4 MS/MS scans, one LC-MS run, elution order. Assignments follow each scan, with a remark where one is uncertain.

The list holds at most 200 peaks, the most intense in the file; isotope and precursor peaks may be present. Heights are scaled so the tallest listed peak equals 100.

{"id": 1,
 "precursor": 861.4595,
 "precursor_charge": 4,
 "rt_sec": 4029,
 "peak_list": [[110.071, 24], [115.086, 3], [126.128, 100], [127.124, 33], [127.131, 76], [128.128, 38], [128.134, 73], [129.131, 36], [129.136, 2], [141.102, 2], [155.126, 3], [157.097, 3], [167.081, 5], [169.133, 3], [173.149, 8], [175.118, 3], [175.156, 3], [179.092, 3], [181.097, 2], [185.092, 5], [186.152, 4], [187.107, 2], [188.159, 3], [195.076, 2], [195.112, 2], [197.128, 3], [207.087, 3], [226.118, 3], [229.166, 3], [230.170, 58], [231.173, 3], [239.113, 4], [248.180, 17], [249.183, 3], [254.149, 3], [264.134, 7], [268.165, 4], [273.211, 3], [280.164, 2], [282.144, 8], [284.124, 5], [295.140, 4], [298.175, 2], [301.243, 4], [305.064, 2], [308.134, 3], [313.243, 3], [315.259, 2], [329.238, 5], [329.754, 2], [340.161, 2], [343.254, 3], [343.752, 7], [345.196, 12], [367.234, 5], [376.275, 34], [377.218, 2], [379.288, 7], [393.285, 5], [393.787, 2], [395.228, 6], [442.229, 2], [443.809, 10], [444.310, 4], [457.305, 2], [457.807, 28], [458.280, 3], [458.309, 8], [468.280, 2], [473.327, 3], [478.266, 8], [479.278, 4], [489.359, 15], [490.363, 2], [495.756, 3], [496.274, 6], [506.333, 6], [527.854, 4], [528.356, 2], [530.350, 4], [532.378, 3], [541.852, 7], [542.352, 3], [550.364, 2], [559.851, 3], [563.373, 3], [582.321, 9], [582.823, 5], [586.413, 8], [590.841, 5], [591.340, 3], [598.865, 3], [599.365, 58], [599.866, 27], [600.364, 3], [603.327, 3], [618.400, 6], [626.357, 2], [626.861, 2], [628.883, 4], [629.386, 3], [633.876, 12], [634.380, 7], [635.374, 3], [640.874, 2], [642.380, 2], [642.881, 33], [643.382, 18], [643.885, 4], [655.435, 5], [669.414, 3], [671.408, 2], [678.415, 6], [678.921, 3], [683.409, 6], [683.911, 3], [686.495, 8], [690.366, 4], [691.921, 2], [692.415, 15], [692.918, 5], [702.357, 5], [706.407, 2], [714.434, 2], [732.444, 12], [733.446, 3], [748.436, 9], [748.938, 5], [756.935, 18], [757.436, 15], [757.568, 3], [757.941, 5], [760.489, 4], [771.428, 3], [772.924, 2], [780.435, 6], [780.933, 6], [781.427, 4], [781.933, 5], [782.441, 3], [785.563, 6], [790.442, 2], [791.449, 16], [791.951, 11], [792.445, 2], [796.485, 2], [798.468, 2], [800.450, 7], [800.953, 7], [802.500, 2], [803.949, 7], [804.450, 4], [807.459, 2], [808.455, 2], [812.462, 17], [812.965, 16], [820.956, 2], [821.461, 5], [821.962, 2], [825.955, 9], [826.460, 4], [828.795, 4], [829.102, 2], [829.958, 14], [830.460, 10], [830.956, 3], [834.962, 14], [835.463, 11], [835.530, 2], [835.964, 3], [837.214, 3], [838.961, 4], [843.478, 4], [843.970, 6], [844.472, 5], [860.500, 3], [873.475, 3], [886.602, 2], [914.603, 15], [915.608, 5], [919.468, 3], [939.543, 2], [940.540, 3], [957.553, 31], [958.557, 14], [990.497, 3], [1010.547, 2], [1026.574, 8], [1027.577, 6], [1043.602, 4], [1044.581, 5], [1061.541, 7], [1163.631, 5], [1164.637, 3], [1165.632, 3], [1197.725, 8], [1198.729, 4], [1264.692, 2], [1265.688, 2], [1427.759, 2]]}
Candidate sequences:
1. (tmt)-VK(tmt)VEPADSVESSPPSITHS(ph)PQNELK(tmt) | probable, 90%
2. (tmt)-VK(tmt)VEPADSVESS(ph)PPSITHSPQNELK(tmt) | unlikely, 5%
Too few site-determining ions to place the modification firmly.
Modifications: a TMT 6/10/11-plex tag on the N-terminus, a TMT 6/10/11-plex tag on K2, phosphorylation on S19 and a TMT 6/10/11-plex tag on K25
Explained intensity: 73%
Order not shown by the fragments: P13-S19, P20-Q21
Peaks accounted for (best match):
  376.275 y1
  489.359 y2
  618.400 y3
  732.444 y4
  957.553 y6
  479.278 y6++
  329.238 b1
  686.495 b2
  343.752 b2++
  785.563 b3
  393.285 b3++
  914.603 b4
  457.807 b4++
  506.333 b5++
  541.852 b6++
  1197.725 b7
  599.365 b7++
  642.881 b8++
  692.415 b9++
  756.935 b10++
  800.450 b11++
  843.970 b12++
  714.434 y4-H2O
  843.478 y5-NH3
  939.543 y6-H2O
  1026.574 y7-H3PO4
  1163.631 y8-H3PO4
  582.321 y8-H3PO4++
  1264.692 y9-H3PO4
  829.958 y13-H3PO4++
  873.475 y14-H3PO4++
  633.876 b8-H2O++
  683.409 b9-H2O++
  791.449 b11-H2O++
  834.962 b12-H2O++
  301.243 a1
  757.568 a3
  157.097 int. SP-CO
  167.081 int. SP-H2O
  185.092 int. SP
  187.107 int. SV
  195.112 int. PP
  226.118 int. PQ
  239.113 int. TH
  264.134 int. SPP-H2O
  280.164 int. PSI-H2O
  282.144 int. SPP
  284.124 int. PAD
  298.175 int. PSI
  305.064 int. HS(ph)
  340.161 int. PQN
  395.228 int. PPSI
  496.274 int. PPSIT
  110.071 Imm-H
  230.170 intact tag
  126.128 tag reporter
  127.124 tag reporter
  127.131 tag reporter
  128.128 tag reporter
  128.134 tag reporter
  129.131 tag reporter
  129.136 tag reporter
  231.173 intact tag 13C
  393.787 b3++ 13C
  458.309 b4++ 13C
  490.363 y2 13C
  542.352 b6++ 13C
  582.823 y8-H3PO4++ 13C
  599.866 b7++ 13C
  600.364 b7++ 13C2
  634.380 b8-H2O++ 13C
  643.382 b8++ 13C
  643.885 b8++ 13C2
  683.911 b9-H2O++ 13C
  692.918 b9++ 13C
  733.446 y4 13C
  757.436 b10++ 13C
  757.941 b10++ 13C2
  791.951 b11-H2O++ 13C
  792.445 b11-H2O++ 13C2
  800.953 b11++ 13C
  830.460 y13-H3PO4++ 13C
  830.956 y13-H3PO4++ 13C2
  835.463 b12-H2O++ 13C
  835.964 b12-H2O++ 13C2
  844.472 b12++ 13C
  915.608 b4 13C
  940.540 y6-H2O 13C
  958.557 y6 13C
  1027.577 y7-H3PO4 13C
  1164.637 y8-H3PO4 13C
  1165.632 y8-H3PO4 13C2
  1198.729 b7 13C
  1265.688 y9-H3PO4 13C

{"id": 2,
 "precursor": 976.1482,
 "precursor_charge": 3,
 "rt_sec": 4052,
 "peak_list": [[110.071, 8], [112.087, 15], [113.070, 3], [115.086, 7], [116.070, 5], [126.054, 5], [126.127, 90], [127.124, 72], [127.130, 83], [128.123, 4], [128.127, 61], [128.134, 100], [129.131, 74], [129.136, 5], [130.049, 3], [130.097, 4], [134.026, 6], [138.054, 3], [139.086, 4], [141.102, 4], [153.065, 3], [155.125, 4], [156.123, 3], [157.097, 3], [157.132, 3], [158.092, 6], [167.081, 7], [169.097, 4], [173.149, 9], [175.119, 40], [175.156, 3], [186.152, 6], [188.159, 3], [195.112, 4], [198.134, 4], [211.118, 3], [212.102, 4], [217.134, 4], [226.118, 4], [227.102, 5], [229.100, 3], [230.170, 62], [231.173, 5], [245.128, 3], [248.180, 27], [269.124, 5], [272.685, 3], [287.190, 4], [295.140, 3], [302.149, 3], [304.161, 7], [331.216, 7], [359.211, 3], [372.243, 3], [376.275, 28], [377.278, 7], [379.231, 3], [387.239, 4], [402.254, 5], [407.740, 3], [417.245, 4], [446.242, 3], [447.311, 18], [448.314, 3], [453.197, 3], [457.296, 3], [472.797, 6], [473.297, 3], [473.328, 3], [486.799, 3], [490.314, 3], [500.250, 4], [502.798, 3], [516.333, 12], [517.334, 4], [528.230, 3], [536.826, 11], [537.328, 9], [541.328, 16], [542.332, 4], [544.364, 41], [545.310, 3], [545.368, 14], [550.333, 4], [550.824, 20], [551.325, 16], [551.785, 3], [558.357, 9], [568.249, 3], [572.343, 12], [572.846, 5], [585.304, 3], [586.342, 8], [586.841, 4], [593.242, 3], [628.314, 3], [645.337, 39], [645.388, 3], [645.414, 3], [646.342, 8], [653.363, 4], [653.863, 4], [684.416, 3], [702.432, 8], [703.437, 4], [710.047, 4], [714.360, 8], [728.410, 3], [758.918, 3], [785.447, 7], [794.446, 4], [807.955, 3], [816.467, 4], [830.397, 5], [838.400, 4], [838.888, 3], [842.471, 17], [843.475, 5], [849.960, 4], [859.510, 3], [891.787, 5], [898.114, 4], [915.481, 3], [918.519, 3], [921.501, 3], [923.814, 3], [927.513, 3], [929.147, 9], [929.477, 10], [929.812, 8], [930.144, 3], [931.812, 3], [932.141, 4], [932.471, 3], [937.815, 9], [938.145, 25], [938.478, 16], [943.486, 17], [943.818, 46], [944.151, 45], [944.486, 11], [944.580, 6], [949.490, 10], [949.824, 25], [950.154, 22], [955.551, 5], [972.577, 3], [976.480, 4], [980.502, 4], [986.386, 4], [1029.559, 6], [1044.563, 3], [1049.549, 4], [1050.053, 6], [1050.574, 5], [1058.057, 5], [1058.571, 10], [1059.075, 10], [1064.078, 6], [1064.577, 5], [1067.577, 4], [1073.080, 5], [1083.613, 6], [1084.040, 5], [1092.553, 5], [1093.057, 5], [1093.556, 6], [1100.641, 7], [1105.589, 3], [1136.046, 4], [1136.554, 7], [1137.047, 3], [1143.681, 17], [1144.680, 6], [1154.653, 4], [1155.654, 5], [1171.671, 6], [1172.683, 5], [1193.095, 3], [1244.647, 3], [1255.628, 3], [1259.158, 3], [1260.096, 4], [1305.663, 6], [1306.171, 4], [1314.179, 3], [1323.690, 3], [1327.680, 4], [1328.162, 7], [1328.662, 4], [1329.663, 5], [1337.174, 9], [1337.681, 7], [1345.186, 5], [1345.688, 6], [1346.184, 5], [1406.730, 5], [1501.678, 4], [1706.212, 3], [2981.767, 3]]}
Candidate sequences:
1. (tmt)-TARPFGIQAPGGTSQMERS(ph)PMLER | confident, 99%
Modifications: a TMT 6/10/11-plex tag on the N-terminus and phosphorylation on S19
Explained intensity: 57%
Order not shown by the fragments: P4-I7, P10-Q15, E17-R18, P20-M21
Peaks accounted for:
  175.119 y1
  304.161 y2
  417.245 y3
  645.337 y5
  331.216 b1
  402.254 b2
  558.357 b3
  972.577 b7
  486.799 b7++
  1100.641 b8
  550.824 b8++
  1171.671 b9
  586.342 b9++
  849.960 b15++
  915.481 b16++
  1058.057 b18++
  158.092 y1-NH3
  628.314 y5-NH3
  714.360 y6-H3PO4
  500.250 y8-H3PO4++
  1136.046 y21-H3PO4++
  541.328 b3-NH3
  785.447 b5-NH3
  842.471 b6-NH3
  955.551 b7-NH3
  1083.613 b8-NH3
  1154.653 b9-NH3
  1092.553 b19-H3PO4++
  1327.680 b23-H3PO4++
  944.580 a7
  1143.681 a9
  943.486 parent-H3PO4+++
  212.102 int. PGG
  226.118 int. APG
  302.149 int. PFG
  446.242 int. FGIQ
  112.087 Imm-R-NH3
  230.170 intact tag
  126.127 tag reporter
  127.124 tag reporter
  127.130 tag reporter
  128.123 tag reporter
  128.127 tag reporter
  128.134 tag reporter
  129.131 tag reporter
  129.136 tag reporter
  231.173 intact tag 13C
  542.332 b3-NH3 13C
  551.325 b8++ 13C
  586.841 b9++ 13C
  646.342 y5 13C
  843.475 b6-NH3 13C
  943.818 parent-H3PO4+++ 13C
  944.151 parent-H3PO4+++ 13C2
  944.486 parent-H3PO4+++ 13C3
  1093.057 b19-H3PO4++ 13C
  1093.556 b19-H3PO4++ 13C2
  1136.554 y21-H3PO4++ 13C
  1137.047 y21-H3PO4++ 13C2
  1144.680 a9 13C
  1155.654 b9-NH3 13C
  1172.683 b9 13C

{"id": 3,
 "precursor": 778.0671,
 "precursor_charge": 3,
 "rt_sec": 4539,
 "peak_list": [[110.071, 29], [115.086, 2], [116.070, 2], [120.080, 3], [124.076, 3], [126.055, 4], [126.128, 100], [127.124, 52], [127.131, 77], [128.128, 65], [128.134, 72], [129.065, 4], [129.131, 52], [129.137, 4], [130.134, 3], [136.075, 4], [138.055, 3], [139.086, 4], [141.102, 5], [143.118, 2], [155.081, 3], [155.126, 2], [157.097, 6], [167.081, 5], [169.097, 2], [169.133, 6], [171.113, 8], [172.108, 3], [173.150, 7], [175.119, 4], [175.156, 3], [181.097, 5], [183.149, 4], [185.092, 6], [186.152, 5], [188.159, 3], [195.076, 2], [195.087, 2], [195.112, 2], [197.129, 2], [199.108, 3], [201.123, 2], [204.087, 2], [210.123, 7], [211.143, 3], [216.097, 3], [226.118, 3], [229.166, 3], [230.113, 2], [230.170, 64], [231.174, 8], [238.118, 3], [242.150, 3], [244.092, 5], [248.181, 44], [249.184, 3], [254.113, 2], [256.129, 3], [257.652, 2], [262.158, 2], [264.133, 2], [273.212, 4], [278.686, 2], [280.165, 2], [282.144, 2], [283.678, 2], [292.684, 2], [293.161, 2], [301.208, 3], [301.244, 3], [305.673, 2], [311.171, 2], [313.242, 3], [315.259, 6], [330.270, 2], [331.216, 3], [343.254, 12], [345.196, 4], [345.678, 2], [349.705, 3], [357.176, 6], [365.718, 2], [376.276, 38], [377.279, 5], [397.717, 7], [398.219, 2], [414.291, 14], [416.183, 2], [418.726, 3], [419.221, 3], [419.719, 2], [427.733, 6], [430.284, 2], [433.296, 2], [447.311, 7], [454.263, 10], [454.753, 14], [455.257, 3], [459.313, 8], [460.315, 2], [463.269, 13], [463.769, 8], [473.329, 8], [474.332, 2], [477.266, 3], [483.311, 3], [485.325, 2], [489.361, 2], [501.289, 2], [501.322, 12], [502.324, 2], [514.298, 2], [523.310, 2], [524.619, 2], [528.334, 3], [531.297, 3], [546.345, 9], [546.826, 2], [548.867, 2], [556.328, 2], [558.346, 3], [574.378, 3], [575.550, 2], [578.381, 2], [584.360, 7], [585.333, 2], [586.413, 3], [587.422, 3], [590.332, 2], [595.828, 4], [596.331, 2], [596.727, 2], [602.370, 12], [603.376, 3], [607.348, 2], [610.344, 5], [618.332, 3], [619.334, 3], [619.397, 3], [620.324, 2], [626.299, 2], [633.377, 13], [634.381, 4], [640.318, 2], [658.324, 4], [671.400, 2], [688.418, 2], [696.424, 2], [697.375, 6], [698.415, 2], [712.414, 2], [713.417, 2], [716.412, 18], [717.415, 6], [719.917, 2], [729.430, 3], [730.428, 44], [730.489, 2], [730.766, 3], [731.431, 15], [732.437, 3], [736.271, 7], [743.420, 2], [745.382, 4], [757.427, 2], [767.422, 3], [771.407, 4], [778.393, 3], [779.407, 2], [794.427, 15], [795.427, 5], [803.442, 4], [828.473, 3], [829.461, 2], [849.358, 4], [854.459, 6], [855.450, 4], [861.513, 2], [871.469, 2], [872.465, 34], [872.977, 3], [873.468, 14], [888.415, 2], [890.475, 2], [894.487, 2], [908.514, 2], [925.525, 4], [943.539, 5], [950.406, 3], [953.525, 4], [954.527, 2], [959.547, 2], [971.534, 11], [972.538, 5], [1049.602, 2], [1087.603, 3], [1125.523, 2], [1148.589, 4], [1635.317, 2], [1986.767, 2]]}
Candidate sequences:
1. (tmt)-LASTNSS(ph)VLGADLPSSM(ox)K(tmt) | probable, 90%
2. (tmt)-LASTNS(ph)SVLGADLPSSM(ox)K(tmt) | unlikely, 10%
Too few site-determining ions to place the modification firmly.
Modifications: a TMT 6/10/11-plex tag on the N-terminus, phosphorylation on S7, oxidation on M17 and a TMT 6/10/11-plex tag on K18
Explained intensity: 63%
Order not shown by the fragments: S7-D12
Peaks accounted for (best match):
  376.276 y1
  523.310 y2
  262.158 y2++
  610.344 y3
  305.673 y3++
  697.375 y4
  794.427 y5
  397.717 y5++
  454.263 y6++
  343.254 b1
  414.291 b2
  501.322 b3
  602.370 b4
  716.412 b5
  803.442 b6
  459.313 y2-CH4SO
  546.345 y3-CH4SO
  633.377 y4-CH4SO
  730.428 y5-CH4SO
  365.718 y5-CH4SO++
  483.311 b3-H2O
  584.360 b4-H2O
  872.465 b7-H3PO4
  971.534 b8-H3PO4
  315.259 a1
  473.329 a3
  574.378 a4
  688.418 a5
  242.150 int. LGA
  244.092 int. GAD
  357.176 int. LGAD
  230.170 intact tag
  126.128 tag reporter
  127.124 tag reporter
  127.131 tag reporter
  128.128 tag reporter
  128.134 tag reporter
  129.131 tag reporter
  129.137 tag reporter
  130.134 tag reporter
  231.174 intact tag 13C
  377.279 y1 13C
  398.219 y5++ 13C
  460.315 y2-CH4SO 13C
  474.332 a3 13C
  502.324 b3 13C
  603.376 b4 13C
  634.381 y4-CH4SO 13C
  717.415 b5 13C
  731.431 y5-CH4SO 13C
  732.437 y5-CH4SO 13C2
  795.427 y5 13C
  873.468 b7-H3PO4 13C
  972.538 b8-H3PO4 13C

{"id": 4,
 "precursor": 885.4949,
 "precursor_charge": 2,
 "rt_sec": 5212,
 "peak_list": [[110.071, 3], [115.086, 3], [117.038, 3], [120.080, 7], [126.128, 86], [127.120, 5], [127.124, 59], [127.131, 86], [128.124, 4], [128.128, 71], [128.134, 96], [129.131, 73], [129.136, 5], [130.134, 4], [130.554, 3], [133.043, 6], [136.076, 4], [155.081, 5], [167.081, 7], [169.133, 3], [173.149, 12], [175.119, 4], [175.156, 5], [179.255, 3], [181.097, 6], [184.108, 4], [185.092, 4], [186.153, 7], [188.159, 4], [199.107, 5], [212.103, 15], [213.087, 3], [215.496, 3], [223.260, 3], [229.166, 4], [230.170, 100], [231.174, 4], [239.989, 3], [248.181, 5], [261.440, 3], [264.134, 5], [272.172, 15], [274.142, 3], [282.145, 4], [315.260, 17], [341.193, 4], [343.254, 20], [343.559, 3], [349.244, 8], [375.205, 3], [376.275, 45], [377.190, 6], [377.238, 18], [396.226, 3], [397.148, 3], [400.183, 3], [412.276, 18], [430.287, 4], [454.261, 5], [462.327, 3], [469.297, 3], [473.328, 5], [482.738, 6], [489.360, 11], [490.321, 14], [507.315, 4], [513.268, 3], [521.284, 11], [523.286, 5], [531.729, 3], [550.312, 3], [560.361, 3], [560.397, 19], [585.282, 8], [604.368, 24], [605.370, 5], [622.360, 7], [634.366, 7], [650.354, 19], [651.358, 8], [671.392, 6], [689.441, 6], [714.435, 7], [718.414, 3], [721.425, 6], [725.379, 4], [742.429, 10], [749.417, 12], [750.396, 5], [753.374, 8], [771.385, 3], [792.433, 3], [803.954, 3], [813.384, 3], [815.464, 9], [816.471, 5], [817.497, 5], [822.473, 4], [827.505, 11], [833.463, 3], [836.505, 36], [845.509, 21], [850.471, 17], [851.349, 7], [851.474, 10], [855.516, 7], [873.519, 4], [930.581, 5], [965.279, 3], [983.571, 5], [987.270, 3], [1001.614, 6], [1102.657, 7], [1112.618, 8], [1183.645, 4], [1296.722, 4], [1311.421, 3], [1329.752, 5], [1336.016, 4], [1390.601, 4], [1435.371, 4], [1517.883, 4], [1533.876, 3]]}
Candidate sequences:
1. (tmt)-ISGT(ph)TALQEALK(tmt) | likely, 70%
2. (tmt)-IS(ph)GTTALQEALK(tmt) | unlikely, 20%
3. (tmt)-ISGTT(ph)ALQEALK(tmt) | unlikely, 10%
Too few site-determining ions to place the modification firmly.
Peaks accounted for (best match):
  376.275 y1
  489.360 y2
  560.397 y3
  689.441 y4
  817.497 y5
  930.581 y6
  1001.614 y7
  1102.657 y8
  343.254 b1
  430.287 b2
  1329.752 y11-H3PO4
  412.276 b2-H2O
  469.297 b3-H2O
  671.392 b5-H3PO4
  742.429 b6-H3PO4
  855.516 b7-H3PO4
  983.571 b8-H3PO4
  1112.618 b9-H3PO4
  1183.645 b10-H3PO4
  315.260 a1
  836.505 parent-H3PO4++
  230.170 intact tag
  126.128 tag reporter
  127.120 tag reporter
  127.124 tag reporter
  127.131 tag reporter
  128.124 tag reporter
  128.128 tag reporter
  128.134 tag reporter
  129.131 tag reporter
  129.136 tag reporter
  130.134 tag reporter
  231.174 intact tag 13C

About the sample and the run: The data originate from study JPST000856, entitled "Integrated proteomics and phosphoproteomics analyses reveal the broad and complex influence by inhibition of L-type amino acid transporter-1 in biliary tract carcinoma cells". Sample source (organism): Homo sapiens. Experimental condition: strain: HuCCT1; material: biliary tract cancer cells; extract: IMAC phosphopeptide enrichment. The digestion used trypsin. What were the spectra measured on? Q Exactive.